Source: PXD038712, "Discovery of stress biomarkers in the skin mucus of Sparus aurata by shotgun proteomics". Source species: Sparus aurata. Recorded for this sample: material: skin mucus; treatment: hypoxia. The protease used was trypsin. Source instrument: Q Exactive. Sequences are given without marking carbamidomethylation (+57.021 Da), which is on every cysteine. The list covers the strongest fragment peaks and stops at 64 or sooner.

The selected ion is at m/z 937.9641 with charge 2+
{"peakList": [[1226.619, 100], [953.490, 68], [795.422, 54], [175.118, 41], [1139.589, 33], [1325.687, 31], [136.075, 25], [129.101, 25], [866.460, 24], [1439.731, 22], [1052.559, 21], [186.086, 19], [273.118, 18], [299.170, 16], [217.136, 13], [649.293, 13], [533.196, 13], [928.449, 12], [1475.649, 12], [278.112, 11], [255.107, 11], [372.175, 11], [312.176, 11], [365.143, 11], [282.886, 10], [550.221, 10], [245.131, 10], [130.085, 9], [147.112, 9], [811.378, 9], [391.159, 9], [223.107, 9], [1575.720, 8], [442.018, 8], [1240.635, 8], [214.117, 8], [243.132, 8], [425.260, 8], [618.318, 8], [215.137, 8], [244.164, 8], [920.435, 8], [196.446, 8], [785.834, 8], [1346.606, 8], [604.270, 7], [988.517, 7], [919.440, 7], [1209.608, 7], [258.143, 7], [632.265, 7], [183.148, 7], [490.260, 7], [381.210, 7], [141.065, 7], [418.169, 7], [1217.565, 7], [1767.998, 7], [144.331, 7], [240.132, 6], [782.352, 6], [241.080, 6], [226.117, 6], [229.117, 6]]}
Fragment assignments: y11 at 1226.619, y8 at 953.490, y6 at 795.422, y1 at 175.118, y10 at 1139.589, y12 at 1325.687, imm(Y) at 136.075, y7 at 866.460, y13 at 1439.731, y9 at 1052.559, b2 at 186.086, b3 at 273.118, b6 at 649.293, b5-NH3 at 533.196, internal YN at 278.112, b3-H2O at 255.107, y2 at 312.176, internal NSY at 365.143, b5 at 550.221, internal NV at 214.117, y3 at 425.260, internal VSA at 258.143, b6-NH3 at 632.265, b4-H2O at 418.169, internal VSA-H2O at 240.132
Match: ANSYNVSSVSAPSWLHR
Est. probability: 99%
Could also be: none
Modifications: none; Precursor mass error: +3.5 ppm; Matched intensity: 63%; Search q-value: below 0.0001; Protein match: Vigilin (HDLBP, A0A671VJ82); Protein positions: 365-381; Organism: Sparus aurata; Neutral mass: 1873.914 Da